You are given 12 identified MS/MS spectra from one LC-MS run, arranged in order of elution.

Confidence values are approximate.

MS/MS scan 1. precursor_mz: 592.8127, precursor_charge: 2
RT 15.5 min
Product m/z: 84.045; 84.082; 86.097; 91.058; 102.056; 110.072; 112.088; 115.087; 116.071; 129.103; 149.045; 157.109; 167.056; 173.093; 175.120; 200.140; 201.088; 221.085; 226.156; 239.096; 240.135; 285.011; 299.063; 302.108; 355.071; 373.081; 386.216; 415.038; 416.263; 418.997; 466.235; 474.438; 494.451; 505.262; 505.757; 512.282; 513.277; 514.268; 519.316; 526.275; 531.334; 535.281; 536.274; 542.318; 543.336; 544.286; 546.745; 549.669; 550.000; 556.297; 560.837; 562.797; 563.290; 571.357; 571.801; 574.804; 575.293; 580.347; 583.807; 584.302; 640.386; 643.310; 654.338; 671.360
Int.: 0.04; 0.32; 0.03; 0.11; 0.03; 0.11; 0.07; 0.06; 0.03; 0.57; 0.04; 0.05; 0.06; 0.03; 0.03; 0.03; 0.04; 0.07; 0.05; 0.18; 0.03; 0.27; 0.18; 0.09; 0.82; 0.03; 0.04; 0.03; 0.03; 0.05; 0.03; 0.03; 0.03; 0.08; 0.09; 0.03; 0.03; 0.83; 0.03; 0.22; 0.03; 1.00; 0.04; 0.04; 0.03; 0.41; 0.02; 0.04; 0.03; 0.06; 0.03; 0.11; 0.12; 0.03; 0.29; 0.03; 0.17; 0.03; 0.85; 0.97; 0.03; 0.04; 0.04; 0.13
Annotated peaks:
* 84.045 = E-H2O immonium
* 86.097 = L/I immonium
* 102.056 = E immonium
* 112.088 = R-NH3 immonium
* 116.071 = y1
* 386.216 = y3
* 505.757 = y8-H2O^2
* 514.268 = b4
* 526.275 = b8-H2O^2
* 535.281 = b8^2
* 542.318 = y4
* 556.297 = int ERNR
* 583.807 = parent-H2O^2
* 584.302 = parent-NH3^2
* 643.310 = b5
* 654.338 = y5-NH3
* 671.360 = y5
Proposed sequence: REIDERNRP - 0.95
Elemental formula: C47H81N19O17; Monoisotopic mass: 1183.6058 Da; Source protein: Splicing factor 3B subunit 1 (SF3B1, O75533); Organism: Homo sapiens; Precursor neutral mass: 1183.611 Da

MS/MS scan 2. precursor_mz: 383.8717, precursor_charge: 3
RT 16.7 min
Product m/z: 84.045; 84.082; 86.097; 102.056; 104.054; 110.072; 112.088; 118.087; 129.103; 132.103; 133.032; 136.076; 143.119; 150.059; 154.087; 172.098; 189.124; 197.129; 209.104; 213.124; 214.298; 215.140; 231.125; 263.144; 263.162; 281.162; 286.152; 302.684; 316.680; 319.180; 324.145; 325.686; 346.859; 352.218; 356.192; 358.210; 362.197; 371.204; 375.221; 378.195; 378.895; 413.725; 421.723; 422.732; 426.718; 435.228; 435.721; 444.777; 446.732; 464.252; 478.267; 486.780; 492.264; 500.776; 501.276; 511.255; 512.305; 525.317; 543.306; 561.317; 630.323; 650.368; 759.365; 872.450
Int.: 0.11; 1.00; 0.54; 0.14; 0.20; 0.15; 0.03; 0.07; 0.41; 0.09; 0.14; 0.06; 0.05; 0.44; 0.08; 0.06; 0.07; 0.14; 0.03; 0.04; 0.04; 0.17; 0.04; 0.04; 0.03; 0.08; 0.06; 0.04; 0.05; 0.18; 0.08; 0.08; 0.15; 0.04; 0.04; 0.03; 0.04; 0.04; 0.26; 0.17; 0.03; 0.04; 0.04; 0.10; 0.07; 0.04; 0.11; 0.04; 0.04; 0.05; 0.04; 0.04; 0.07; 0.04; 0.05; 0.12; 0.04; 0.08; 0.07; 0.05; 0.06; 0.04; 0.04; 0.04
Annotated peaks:
* 84.045 = E-H2O immonium
* 84.082 = K-NH3 immonium
* 86.097 = L/I immonium
* 102.056 = E immonium
* 104.054 = M immonium
* 112.088 = R-NH3 immonium
* 150.059 = y1
* 263.144 = y2
* 371.204 = b6-NH3^2
* 378.195 = parent-NH3^3
* 435.228 = b7-H2O^2
* 435.721 = b7-NH3^2
* 446.732 = y7^2
* 492.264 = b8-NH3^2
* 500.776 = b8^2
* 501.276 = b4
* 511.255 = y8^2
* 630.323 = b5
Proposed sequence: KESREKELM - 0.95
Elemental formula: C47H84N14O17S; Monoisotopic mass: 1148.5860 Da; Source protein: Structural maintenance of chromosomes protein 4 (SMC4, Q9NTJ3); Organism: Homo sapiens; Precursor neutral mass: 1148.593 Da

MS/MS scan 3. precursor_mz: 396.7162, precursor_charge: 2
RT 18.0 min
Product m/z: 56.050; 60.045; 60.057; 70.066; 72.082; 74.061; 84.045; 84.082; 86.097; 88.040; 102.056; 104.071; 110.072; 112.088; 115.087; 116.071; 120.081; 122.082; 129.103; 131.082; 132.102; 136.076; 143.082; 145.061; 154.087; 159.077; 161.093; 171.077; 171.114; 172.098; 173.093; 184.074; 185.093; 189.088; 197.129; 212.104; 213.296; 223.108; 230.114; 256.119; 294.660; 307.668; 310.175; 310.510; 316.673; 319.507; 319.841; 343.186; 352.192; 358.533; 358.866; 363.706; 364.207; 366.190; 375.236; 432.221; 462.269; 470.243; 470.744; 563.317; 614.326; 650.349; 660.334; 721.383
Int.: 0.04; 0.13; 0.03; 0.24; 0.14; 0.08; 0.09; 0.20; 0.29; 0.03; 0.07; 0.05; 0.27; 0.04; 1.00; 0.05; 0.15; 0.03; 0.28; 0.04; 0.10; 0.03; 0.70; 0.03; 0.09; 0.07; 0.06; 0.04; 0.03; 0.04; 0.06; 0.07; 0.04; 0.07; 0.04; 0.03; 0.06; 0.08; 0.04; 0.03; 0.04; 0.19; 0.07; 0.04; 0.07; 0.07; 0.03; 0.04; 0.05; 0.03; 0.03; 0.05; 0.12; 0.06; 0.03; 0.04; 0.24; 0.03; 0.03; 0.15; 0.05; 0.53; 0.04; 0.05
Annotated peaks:
* 60.045 = S immonium
* 74.061 = T immonium
* 86.097 = L/I immonium
* 112.088 = R-NH3 immonium
* 115.087 = a2
* 131.082 = int AS-CO
* 132.102 = y1
* 143.082 = b2
* 159.077 = int AS
* 161.093 = int ST-CO
* 171.077 = int ST-H2O
* 189.088 = int ST
* 212.104 = b3-H2O
* 230.114 = b3
* 316.673 = y6-H2O^2
* 352.192 = y7-H2O^2
* 375.236 = y3
* 432.221 = int STSR
* 462.269 = y4
* 563.317 = y5
* 650.349 = y6
* 721.383 = y7
Proposed sequence: AASTSRSL - 0.99
Elemental formula: C31H57N11O13; Monoisotopic mass: 791.4137 Da; Source protein: Synaptosomal-associated protein 29 (SNAP29, O95721); Organism: Homo sapiens; Precursor neutral mass: 791.418 Da

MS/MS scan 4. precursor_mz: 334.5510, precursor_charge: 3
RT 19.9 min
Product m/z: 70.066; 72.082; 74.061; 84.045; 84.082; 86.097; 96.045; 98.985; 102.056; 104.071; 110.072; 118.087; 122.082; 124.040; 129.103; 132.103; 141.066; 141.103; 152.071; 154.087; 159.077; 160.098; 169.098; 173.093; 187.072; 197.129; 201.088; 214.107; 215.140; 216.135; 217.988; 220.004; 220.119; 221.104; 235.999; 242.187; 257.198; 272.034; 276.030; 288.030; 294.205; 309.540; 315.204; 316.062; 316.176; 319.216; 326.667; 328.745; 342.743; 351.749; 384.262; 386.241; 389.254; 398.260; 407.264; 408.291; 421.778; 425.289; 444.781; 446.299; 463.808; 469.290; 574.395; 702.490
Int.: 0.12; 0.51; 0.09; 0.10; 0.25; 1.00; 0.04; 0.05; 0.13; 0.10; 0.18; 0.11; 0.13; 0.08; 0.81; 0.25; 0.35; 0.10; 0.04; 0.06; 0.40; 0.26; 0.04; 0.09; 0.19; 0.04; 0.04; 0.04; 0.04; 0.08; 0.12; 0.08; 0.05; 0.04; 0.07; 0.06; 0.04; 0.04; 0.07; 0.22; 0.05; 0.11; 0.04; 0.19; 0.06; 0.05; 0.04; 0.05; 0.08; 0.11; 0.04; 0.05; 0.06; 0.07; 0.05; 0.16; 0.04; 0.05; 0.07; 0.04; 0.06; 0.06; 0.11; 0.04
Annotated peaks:
* 72.082 = V immonium
* 84.045 = E-H2O immonium
* 84.082 = K-NH3 immonium
* 86.097 = L/I immonium
* 102.056 = E immonium
* 132.103 = y1
* 159.077 = a2
* 187.072 = b2
* 215.140 = y4-NH3^2
* 315.204 = int SKV
* 342.743 = y6-H2O^2
* 351.749 = y6^2
* 386.241 = b7^2
* 408.291 = y7^2
* 446.299 = y4
* 463.808 = y8-H2O^2
* 574.395 = y5
* 702.490 = y6
Proposed sequence: GELKKSKVL - 0.95
Elemental formula: C45H84N12O13; Monoisotopic mass: 1000.6281 Da; Source protein: Centrosome-associated protein ALMS1 (ALMS1, Q8TCU4); Organism: Homo sapiens; Precursor neutral mass: 1000.631 Da

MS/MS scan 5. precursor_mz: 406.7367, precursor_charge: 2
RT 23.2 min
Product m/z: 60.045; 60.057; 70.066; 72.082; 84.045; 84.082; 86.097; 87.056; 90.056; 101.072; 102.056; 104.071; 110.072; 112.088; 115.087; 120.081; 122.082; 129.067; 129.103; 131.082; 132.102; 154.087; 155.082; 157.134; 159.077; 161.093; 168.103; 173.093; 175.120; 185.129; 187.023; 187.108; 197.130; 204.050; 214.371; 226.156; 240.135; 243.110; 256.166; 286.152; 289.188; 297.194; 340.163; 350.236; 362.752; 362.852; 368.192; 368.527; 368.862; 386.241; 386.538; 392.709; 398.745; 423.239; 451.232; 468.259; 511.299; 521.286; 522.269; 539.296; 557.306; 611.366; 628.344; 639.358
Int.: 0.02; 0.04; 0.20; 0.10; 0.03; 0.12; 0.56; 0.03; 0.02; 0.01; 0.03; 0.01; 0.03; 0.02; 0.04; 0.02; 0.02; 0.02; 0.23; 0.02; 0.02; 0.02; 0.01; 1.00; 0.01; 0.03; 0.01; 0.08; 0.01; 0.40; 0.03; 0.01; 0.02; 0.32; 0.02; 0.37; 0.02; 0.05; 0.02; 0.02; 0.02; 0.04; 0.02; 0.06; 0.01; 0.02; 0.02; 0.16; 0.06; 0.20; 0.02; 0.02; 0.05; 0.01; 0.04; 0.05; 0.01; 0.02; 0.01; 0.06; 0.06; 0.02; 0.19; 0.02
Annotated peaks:
* 70.066 = P immonium
* 84.082 = K-NH3 immonium
* 86.097 = L/I immonium
* 87.056 = N immonium
* 90.056 = y1
* 101.072 = int AG-CO
* 129.067 = int AG
* 157.134 = a2
* 161.093 = y2
* 185.129 = b2
* 226.156 = int PK
* 243.110 = int AGN
* 256.166 = b3
* 289.188 = y3
* 297.194 = int PKA
* 340.163 = int AGNP
* 386.241 = y4
* 557.306 = y6
* 628.344 = y7
Proposed sequence: ALAGNPKAA - 0.99
Elemental formula: C35H61N11O11; Monoisotopic mass: 811.4552 Da; Source protein: Methylated-DNA--protein-cysteine methyltransferase (MGMT, P16455); Organism: Homo sapiens; Precursor neutral mass: 811.459 Da

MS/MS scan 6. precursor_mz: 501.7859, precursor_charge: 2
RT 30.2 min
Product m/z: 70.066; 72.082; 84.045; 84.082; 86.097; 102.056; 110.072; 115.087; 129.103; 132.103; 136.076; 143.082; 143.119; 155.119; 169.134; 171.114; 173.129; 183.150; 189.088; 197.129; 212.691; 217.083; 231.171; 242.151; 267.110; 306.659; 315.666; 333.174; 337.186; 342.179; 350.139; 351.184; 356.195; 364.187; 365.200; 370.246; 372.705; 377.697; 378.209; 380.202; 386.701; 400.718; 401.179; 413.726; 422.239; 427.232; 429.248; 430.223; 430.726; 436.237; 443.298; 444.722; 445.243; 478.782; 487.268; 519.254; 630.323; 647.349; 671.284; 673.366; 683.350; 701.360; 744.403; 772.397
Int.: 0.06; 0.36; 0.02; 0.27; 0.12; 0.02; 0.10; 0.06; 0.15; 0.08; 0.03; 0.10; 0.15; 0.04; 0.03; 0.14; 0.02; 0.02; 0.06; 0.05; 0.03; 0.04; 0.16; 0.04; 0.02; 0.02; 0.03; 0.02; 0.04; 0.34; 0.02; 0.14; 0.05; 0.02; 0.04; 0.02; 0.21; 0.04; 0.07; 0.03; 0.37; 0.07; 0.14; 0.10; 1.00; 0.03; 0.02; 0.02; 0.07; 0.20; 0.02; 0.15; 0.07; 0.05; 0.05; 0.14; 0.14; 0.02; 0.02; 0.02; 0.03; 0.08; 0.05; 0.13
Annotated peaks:
* 72.082 = V immonium
* 84.045 = E-H2O immonium
* 84.082 = K-NH3 immonium
* 86.097 = L/I immonium
* 102.056 = E immonium
* 132.103 = y1
* 231.171 = y2
* 242.151 = int AAV
* 306.659 = b5-H2O^2
* 315.666 = b5^2
* 342.179 = b6-H2O^2
* 351.184 = b6^2
* 370.246 = int KAAV
* 377.697 = b7-H2O^2
* 386.701 = b7^2
* 401.179 = b3
* 427.232 = b8-H2O^2
* 436.237 = b8^2
* 630.323 = b5
* 673.366 = a6
* 683.350 = b6-H2O
* 701.360 = b6
* 744.403 = a7
* 772.397 = b7
Proposed sequence: REDTKAAVL - 0.99
Elemental formula: C42H75N13O15; Monoisotopic mass: 1001.5506 Da; Source protein: ATP-dependent RNA helicase DDX54 (DDX54, Q8TDD1); Organism: Homo sapiens; Precursor neutral mass: 1001.557 Da

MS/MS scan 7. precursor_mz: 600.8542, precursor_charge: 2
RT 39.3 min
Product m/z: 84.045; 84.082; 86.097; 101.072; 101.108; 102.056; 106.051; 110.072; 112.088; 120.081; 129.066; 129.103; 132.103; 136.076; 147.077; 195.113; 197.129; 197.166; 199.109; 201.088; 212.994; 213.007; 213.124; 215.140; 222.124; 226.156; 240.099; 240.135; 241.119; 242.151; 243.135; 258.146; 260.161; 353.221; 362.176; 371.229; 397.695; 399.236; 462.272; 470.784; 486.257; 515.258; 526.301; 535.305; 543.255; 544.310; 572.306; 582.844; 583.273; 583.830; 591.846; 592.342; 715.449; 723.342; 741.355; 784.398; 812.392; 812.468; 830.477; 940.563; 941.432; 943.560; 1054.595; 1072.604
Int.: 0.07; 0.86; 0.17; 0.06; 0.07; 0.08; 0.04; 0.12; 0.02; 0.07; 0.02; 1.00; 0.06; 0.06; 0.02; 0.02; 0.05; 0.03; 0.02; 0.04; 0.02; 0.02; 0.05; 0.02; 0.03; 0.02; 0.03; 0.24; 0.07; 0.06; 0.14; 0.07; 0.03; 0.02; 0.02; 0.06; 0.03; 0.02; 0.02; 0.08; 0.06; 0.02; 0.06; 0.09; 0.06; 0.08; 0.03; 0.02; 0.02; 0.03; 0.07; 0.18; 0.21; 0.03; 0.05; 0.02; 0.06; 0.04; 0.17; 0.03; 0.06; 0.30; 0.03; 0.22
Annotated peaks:
* 84.045 = E-H2O immonium
* 84.082 = K-NH3 immonium
* 86.097 = L/I immonium
* 101.108 = a1
* 102.056 = E immonium
* 112.088 = R-NH3 immonium
* 132.103 = y1
* 240.135 = b2-H2O
* 241.119 = b2-NH3
* 243.135 = y2-H2O
* 258.146 = b2
* 353.221 = b3-H2O
* 371.229 = b3
* 462.272 = b8-NH3^2
* 470.784 = b8^2
* 486.257 = b4
* 526.301 = b9-H2O^2
* 535.305 = b9^2
* 591.846 = parent-H2O^2
* 592.342 = parent-NH3^2
* 715.449 = y6
* 812.468 = b7
* 830.477 = y7
* 940.563 = b8
* 943.560 = y8
* 1054.595 = y9-H2O
* 1072.604 = y9
Proposed sequence: KEIDGRLKEL - 0.99
Elemental formula: C52H93N15O17; Monoisotopic mass: 1199.6874 Da; Source protein: 26S proteasome regulatory subunit 10B (PSMC6, P62333); Organism: Homo sapiens; Precursor neutral mass: 1199.694 Da

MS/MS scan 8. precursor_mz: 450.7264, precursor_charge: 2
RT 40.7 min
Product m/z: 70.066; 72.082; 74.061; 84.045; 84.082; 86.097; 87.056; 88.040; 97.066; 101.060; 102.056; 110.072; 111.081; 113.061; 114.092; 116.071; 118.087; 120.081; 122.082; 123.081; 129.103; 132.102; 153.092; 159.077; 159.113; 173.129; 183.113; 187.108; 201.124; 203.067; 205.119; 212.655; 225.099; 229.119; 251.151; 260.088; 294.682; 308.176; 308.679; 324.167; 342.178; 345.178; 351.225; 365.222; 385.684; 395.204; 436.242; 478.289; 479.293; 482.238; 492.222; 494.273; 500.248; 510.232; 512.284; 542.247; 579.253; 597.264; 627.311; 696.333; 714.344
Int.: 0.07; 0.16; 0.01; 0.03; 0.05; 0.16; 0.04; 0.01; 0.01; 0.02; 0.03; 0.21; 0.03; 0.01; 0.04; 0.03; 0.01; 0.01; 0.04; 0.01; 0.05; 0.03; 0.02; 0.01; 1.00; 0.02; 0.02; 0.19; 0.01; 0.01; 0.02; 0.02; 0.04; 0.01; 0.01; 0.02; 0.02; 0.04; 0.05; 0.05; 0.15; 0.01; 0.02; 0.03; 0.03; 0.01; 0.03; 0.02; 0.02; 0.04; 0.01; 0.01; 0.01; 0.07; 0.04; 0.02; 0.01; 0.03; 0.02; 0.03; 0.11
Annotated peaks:
* 72.082 = V immonium
* 86.097 = L/I immonium
* 88.040 = D immonium
* 110.072 = H immonium
* 118.087 = y1
* 159.113 = a2
* 187.108 = b2
* 203.067 = int SD
* 205.119 = y2
* 225.099 = int HS
* 251.151 = int IH
* 260.088 = int SDG
* 324.167 = y3-H2O
* 342.178 = y3
* 395.204 = int GIHS
* 494.273 = y5-H2O
* 512.284 = y5
* 627.311 = y6
* 696.333 = b7
* 714.344 = y7
Proposed sequence: SVSDGIHSV - 0.99
Elemental formula: C37H61N11O15; Monoisotopic mass: 899.4349 Da; Source protein: Cadherin EGF LAG seven-pass G-type receptor 1 (CELSR1, Q9NYQ6); Organism: Homo sapiens; Precursor neutral mass: 899.438 Da

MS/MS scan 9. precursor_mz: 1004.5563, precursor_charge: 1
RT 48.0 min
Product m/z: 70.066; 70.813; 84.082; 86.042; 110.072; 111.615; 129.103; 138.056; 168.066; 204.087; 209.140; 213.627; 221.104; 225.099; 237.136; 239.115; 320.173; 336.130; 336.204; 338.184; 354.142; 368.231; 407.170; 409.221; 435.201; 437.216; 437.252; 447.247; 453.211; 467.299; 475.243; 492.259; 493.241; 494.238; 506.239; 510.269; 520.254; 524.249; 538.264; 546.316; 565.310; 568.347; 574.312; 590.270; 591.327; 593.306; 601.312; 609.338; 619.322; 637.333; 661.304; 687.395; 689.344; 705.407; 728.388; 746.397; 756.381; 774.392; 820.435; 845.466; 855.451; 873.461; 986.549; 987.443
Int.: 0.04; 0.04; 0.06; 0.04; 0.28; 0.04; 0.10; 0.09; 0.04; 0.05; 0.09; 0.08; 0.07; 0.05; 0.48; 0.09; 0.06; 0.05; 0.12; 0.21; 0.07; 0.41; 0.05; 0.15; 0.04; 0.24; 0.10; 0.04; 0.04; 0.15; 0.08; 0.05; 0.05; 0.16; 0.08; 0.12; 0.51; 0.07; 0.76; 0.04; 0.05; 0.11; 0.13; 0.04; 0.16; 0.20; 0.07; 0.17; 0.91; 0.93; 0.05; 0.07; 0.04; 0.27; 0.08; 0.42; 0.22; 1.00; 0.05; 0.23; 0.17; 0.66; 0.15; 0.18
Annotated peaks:
* 110.072 = H immonium
* 209.140 = int VH-CO
* 221.104 = int HT-H2O
* 237.136 = int VH
* 239.115 = int HT
* 320.173 = int HTV-H2O
* 336.130 = int DHT-H2O
* 336.204 = int VHV
* 338.184 = int HTV
* 354.142 = int DHT
* 368.231 = y3
* 409.221 = a4
* 437.216 = b4
* 437.252 = int TVHV
* 453.211 = int DHTV
* 467.299 = y4
* 475.243 = int HTVH
* 510.269 = a5
* 520.254 = b5-H2O
* 538.264 = b5
* 568.347 = y5
* 609.338 = a6
* 619.322 = b6-H2O
* 637.333 = b6
* 687.395 = y6-H2O
* 705.407 = y6
* 746.397 = a7
* 756.381 = b7-H2O
* 774.392 = b7
* 820.435 = y7
* 845.466 = a8
* 855.451 = b8-H2O
* 873.461 = b8
* 986.549 = parent-H2O
Proposed sequence: LADHTVHVL - 0.99
Elemental formula: C45H73N13O13; Monoisotopic mass: 1003.5451 Da; Precursor neutral mass: 1003.549 Da

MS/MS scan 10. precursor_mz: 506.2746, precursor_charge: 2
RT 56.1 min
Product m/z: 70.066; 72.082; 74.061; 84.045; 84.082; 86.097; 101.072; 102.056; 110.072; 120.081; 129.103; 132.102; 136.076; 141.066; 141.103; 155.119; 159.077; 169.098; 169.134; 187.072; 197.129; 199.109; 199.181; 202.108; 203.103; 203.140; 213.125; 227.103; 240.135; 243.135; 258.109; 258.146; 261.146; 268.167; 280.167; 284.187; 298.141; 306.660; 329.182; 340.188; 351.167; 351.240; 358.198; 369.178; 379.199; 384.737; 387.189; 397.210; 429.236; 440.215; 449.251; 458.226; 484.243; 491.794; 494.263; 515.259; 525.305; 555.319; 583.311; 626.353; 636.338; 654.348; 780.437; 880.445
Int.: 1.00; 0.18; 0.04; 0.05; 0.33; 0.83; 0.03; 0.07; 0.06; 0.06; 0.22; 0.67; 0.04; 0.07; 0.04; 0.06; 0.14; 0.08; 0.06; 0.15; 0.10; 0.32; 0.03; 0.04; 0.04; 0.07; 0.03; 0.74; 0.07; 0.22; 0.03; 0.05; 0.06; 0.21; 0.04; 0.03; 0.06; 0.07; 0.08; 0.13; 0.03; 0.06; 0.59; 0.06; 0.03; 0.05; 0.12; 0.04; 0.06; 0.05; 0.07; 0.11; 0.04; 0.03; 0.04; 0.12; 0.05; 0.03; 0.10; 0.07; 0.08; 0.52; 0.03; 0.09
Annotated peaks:
* 70.066 = P immonium
* 72.082 = V immonium
* 84.045 = E-H2O immonium
* 84.082 = K-NH3 immonium
* 86.097 = L/I immonium
* 102.056 = E immonium
* 132.102 = y1
* 141.103 = int AP-CO
* 169.098 = int AP
* 169.134 = int PV-CO
* 197.129 = int PV
* 199.109 = int EP-CO
* 227.103 = int EP
* 240.135 = b2-H2O
* 243.135 = y2-H2O
* 258.146 = b2
* 261.146 = y2
* 268.167 = int PVA
* 298.141 = int APE
* 340.188 = y3-H2O
* 358.198 = y3
* 369.178 = b3-H2O
* 387.189 = b3
* 397.210 = int EPVA
* 429.236 = y4
* 484.243 = b4
* 494.263 = int PVAPE
* 555.319 = a5
* 583.311 = b5
* 626.353 = a6
* 636.338 = b6-H2O
* 654.348 = b6
* 880.445 = b8
Proposed sequence: KEEPVAPEL - 0.99
Elemental formula: C45H74N10O16; Monoisotopic mass: 1010.5284 Da; Source protein: Zinc finger protein 653 (ZNF653, Q96CK0); Organism: Homo sapiens; Precursor neutral mass: 1010.535 Da

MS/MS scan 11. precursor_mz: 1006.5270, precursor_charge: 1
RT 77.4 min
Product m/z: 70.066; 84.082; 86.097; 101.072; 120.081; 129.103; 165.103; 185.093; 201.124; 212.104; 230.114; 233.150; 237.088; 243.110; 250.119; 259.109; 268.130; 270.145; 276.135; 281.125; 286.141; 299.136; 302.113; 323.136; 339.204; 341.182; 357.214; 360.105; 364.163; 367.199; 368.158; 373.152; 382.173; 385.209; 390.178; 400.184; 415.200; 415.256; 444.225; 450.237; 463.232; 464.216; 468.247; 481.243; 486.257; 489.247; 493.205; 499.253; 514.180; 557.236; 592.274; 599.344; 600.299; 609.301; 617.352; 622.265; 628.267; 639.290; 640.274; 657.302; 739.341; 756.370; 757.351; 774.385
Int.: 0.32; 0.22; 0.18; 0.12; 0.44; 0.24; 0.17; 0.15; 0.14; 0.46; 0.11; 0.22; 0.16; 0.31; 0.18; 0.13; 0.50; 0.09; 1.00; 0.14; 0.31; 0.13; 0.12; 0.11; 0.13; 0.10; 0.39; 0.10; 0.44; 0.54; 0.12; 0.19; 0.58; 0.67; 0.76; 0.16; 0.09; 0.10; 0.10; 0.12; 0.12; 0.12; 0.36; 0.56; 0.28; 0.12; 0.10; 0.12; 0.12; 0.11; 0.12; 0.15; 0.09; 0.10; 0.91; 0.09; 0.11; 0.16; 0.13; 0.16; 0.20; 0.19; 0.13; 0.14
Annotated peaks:
* 70.066 = P immonium
* 86.097 = L/I immonium
* 101.072 = Q immonium
* 120.081 = F immonium
* 233.150 = y2
* 268.130 = int PST-H2O
* 276.135 = b2
* 281.125 = int NPS-H2O
* 286.141 = int PST
* 299.136 = int NPS
* 385.209 = int PSTV
* 390.178 = b3
* 400.184 = int NPST
* 415.256 = y4-H2O
* 486.257 = int PSTVT
* 557.236 = b5-NH3
* 599.344 = y6-H2O
* 617.352 = y6
* 657.302 = b6-H2O
* 756.370 = b7-H2O
* 757.351 = b7-NH3
* 774.385 = b7
Proposed sequence: FQNPSTVTL - 0.90
Elemental formula: C45H71N11O15; Monoisotopic mass: 1005.5131 Da; Source protein: Kinesin-like protein KIF18A (KIF18A, Q8NI77); Organism: Homo sapiens; Precursor neutral mass: 1005.520 Da

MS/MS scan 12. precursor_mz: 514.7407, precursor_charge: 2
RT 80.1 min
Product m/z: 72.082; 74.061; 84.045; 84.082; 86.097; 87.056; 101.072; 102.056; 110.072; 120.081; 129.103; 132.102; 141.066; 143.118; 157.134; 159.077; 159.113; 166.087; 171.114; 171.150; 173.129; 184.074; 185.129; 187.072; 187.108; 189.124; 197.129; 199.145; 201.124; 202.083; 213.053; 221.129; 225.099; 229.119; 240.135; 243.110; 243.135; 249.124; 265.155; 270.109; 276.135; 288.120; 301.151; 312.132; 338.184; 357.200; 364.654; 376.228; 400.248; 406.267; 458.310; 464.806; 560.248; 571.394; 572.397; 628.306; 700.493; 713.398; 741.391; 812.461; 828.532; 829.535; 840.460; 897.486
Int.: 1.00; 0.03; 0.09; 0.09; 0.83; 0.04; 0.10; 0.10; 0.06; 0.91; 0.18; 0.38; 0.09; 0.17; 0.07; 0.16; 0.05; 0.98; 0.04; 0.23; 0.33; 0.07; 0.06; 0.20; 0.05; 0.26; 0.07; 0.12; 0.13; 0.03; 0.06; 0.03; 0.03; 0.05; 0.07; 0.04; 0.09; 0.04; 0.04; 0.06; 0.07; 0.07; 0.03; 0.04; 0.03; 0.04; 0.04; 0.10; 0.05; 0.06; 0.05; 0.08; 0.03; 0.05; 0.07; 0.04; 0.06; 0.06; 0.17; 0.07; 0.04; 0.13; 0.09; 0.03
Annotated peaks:
* 72.082 = V immonium
* 74.061 = T immonium
* 84.045 = E-H2O immonium
* 87.056 = N immonium
* 101.072 = Q immonium
* 102.056 = E immonium
* 120.081 = F immonium
* 159.077 = a2
* 166.087 = y1
* 187.072 = b2
* 265.155 = y2
* 270.109 = b3-H2O
* 288.120 = b3
* 301.151 = int NSV
Proposed sequence: GETFQNSVF - 0.90
Elemental formula: C46H65N11O16; Monoisotopic mass: 1027.4611 Da; Source protein: Stearoyl-CoA desaturase (SCD, O00767); Organism: Homo sapiens; Precursor neutral mass: 1027.467 Da

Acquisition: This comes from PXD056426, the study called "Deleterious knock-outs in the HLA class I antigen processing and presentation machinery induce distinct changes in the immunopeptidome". The sample was taken from Homo sapiens. HLA-I complexes immunoprecipitated with cross-linked W6/32 antibody from 10^8 cells, C18 desalting, iRT spike-in; Easy-nLC 1200 with 450 mm C18 column, 120 min gradient, Q Exactive HF-X, DDA Top20 and DIA. Recorded for this sample: strain: HAP1; material: cultured cells; extract: HLA class I immunopeptides (W6/32 immunoprecipitation). Keep in mind that nobody digested this sample with a protease before measuring it. The spectra were recorded with HCD fragmentation.